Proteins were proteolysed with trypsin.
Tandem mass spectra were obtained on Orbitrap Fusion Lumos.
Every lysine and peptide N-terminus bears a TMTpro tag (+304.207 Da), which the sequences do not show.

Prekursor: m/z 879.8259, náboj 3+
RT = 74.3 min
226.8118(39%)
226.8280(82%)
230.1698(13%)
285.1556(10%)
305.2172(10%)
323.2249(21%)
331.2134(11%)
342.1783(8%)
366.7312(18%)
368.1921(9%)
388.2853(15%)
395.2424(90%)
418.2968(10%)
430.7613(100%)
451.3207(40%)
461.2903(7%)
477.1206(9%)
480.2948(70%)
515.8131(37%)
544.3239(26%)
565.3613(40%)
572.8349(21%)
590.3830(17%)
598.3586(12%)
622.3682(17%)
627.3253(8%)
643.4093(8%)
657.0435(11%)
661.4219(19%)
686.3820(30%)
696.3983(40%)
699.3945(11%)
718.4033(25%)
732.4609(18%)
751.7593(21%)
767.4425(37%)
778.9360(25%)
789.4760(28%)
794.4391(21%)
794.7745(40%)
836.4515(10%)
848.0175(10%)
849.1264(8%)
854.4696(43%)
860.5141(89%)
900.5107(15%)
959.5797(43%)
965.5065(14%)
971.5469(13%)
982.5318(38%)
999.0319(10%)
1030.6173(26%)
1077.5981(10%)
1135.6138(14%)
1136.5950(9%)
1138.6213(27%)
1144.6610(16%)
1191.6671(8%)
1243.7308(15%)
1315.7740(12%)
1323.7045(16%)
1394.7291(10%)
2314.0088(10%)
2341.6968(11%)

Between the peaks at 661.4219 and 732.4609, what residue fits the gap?
For a gap of 71.0390, the match is alanine (A), with residue mass 71.0371.

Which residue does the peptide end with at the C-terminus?
The residue is lysine (K).

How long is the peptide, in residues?
Residue count: 23.

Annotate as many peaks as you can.
451.3207 y1, 565.3613 y2, 696.3983 y3, 767.4425 y4, 854.4696 y5, 982.5318 y6, 1138.6213 y8, 1323.7045 y10, 1394.7291 y11, 418.2968 b1, 590.3830 b3, 661.4219 b4, 732.4609 b5, 789.4760 b6, 860.5141 b7, 959.5797 b8, 1030.6173 b9, 1144.6610 b11, 1243.7308 b12, 836.4515 y5-H2O, 965.5065 y6-NH3, 643.4093 b4-H2O, 285.1556 internal QGV, 342.1783 internal GQGV

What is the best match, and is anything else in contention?
* LATAAGAVAGGVAGQGVQSAMNK: confident, 99%

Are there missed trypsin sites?
It has none.

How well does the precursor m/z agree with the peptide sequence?
The mass error is -0.2 ppm, as the calculated m/z is 879.8261.

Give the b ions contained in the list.
b1, b3, b4, b5, b6, b7, b8, b9, b11 and b12.